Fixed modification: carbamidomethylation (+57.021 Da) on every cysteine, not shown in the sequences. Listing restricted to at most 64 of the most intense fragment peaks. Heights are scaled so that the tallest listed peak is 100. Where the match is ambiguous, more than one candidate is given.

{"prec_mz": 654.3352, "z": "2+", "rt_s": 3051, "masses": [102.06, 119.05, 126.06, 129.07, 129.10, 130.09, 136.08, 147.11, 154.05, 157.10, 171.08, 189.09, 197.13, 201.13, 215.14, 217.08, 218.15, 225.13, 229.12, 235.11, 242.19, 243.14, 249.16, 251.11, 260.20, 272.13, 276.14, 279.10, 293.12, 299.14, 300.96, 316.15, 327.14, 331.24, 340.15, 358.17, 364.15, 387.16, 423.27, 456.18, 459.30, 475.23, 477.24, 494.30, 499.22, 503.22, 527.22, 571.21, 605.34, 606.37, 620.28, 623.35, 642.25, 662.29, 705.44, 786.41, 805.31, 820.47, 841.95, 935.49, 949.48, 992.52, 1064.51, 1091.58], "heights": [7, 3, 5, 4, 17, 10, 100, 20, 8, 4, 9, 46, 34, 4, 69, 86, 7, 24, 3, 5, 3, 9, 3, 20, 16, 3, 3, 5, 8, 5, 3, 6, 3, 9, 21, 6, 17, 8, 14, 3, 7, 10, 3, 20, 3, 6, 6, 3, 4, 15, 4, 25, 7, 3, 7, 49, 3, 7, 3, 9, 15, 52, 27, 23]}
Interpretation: SEVGDDVFQLAK
ID confidence: confident, 99%
Other contenders: none found
Calculated mass: 1306.6405 Da | Mass error: +11.7 ppm | From protein: Asparagine--tRNA ligase (asnS, A0AAW9KA48) | Position in protein: 51-62 | Species: Carnobacterium maltaromaticum
Fragment matches:
y(1)+: 147.11
y(2)+: 218.15
y(3)+: 331.24
y(4)+: 459.30
y(5)+: 606.37
y(6)+: 705.44
y(7)+: 820.47
y(8)+: 935.49
y(9)+: 992.52
y(10)+: 1091.58
b(2)+: 217.08
b(3)+: 316.15
y(1)-H2O+: 129.10
y(1)-NH3+: 130.09
y(2)-NH3+: 201.13
a(2)+: 189.09
int(VGD): 272.13
int(VGDD): 387.16
imm E: 102.06

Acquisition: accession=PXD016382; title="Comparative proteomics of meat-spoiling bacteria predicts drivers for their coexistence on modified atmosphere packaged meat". Recorded for this sample: material: bacterial cells; medium: meat simulation medium; time: exponential growth phase. The protein sample was treated with trypsin for digestion. Spectra were acquired by HCD fragmentation; the instrument was Q Exactive HF-X.